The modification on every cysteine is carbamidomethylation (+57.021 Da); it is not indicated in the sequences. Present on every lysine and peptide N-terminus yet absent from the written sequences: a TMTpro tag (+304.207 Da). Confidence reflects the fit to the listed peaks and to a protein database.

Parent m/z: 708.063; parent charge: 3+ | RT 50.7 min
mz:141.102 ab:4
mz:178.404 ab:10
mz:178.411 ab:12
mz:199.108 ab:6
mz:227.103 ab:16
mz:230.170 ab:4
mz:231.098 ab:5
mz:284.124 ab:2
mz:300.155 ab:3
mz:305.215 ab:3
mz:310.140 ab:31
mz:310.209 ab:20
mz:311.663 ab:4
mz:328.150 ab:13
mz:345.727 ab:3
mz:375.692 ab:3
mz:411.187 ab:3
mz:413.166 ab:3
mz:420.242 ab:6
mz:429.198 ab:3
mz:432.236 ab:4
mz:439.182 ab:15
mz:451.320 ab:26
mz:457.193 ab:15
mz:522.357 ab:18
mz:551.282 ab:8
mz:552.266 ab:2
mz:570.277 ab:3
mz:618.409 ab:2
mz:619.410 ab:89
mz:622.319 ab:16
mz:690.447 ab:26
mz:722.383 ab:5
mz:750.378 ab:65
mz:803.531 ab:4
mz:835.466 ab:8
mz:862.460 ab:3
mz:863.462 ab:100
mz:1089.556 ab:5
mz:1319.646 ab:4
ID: DMAQLPETEIAPAK
Probability: 0.99
Not ruled out: none in contention
Modified residues: only the fixed ones
Chemical formula: C81[13C]14H158N18[15N]4O29S
Matched intensity: 87%
Backbone bonds with an ion: 11 of 13
Protein: Microtubule-associated protein 4 (MAP4, P27816)
Residues: 477-490
Species: Homo sapiens
Neutral mass: 2121.167 Da
Matched peaks: internal PE-CO at 199.108; internal PE at 227.103; internal ET at 231.098; cleaved tag at 305.215; internal PET-H2O at 310.140; y3^2+ at 310.209; internal PET at 328.150; y4^2+ at 345.727; b1 at 420.242; y1 at 451.320; internal PETE at 457.193; y2 at 522.357; b2 at 551.282; internal PETEI at 570.277; y3 at 619.410; b3 at 622.319; y4 at 690.447; a4 at 722.383; b4 at 750.378; y5 at 803.531; a5 at 835.466; b5 at 863.462; b7 at 1089.556; b9 at 1319.646

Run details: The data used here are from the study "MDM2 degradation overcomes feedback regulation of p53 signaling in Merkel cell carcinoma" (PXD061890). Species sampled: Homo sapiens. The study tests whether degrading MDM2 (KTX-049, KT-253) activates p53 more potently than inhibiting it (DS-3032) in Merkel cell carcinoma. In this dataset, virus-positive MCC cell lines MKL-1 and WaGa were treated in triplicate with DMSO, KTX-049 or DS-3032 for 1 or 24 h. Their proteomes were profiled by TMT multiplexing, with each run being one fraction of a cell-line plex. Digested with trypsin. Tandem mass spectra were obtained on Orbitrap Fusion Lumos by means of HCD fragmentation.